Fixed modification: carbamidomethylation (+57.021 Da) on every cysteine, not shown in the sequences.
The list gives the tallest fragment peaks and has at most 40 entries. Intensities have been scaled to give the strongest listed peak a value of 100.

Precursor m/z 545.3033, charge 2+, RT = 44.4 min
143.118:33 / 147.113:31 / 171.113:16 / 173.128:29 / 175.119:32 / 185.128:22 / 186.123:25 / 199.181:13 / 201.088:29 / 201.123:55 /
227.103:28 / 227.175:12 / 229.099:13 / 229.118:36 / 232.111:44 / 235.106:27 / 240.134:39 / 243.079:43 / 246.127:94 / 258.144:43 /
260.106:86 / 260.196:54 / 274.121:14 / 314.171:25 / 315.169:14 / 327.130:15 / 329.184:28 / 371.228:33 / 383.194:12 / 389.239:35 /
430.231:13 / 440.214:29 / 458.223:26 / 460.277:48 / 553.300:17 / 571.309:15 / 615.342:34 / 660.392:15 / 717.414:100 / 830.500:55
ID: VCIGSIAELK
Conf.: 0.99
Modifications: only the fixed ones; Theoretical neutral mass: 1088.5900 Da; Explained intensity: 48%; Bond coverage: 7 of 9; Source protein: Isoleucine--tRNA ligase, cytoplasmic (MMYC01_202023, A0A175WCW8); Location: 475-484; Neutral mass: 1088.592 Da
Ions assigned: 147.113 is y1, 232.111 is a2, 240.134 is internal IGS-H2O, 258.144 is internal IGS, 260.106 is b2, 260.196 is y2, 314.171 is internal IAE, 329.184 is internal GSIA, 371.228 is y3-H2O, 389.239 is y3, 460.277 is y4, 660.392 is y6, 717.414 is y7, 830.500 is y8

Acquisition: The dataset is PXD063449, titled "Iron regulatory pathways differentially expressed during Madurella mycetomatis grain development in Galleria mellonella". Origin (species): Madurella mycetomatis. Mycelia grown 7 days in iron-deplete medium, ground in liquid nitrogen, SDS lysis, FASP tryptic digest; 250 ng peptides on Dionex RSLCnano with Q Exactive, 2 h 13 min gradient, Top15 DDA; Proteome Discoverer search. Experimental condition: strain: MM55; material: mycelia; treatment: iron limitation; time: 7 days; medium: iron-deplete yeast nitrogen base with glucose and glutamine, pH 6.5; extract: SDS lysate, FASP tryptic digest. Protease used: trypsin. Fragment spectra were generated by HCD and measured on Q Exactive.